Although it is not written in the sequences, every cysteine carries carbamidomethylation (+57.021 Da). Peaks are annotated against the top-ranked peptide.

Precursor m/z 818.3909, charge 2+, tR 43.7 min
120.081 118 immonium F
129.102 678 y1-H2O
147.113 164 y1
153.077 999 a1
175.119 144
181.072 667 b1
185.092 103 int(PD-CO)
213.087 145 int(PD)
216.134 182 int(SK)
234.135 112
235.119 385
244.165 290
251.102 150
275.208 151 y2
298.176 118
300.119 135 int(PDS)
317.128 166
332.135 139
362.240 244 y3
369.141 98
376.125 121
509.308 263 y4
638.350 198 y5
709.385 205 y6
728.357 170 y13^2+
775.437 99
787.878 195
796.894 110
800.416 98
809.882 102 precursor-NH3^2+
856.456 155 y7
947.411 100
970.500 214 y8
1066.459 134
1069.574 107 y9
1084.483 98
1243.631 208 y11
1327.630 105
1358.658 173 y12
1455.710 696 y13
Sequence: (+43.01)-HPDSSVNFAEFSKK
Confidence in the match: 99%
Modified residues: carbamylation on the N-terminus
Calculated monoisotopic mass: 1634.7689 Da
Error: -1.0 ppm
Share of listed intensity explained: 70%
Bond coverage: 12 of 13
Source protein: High mobility group protein B2 (HMGB2, P26583)
Protein positions: 31-44
Species: Homo sapiens
Precursor neutral mass: 1634.767 Da
Residues the ladder does not order: none

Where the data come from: Species of origin: Homo sapiens. The digesting enzyme was trypsin. Frag. method: HCD.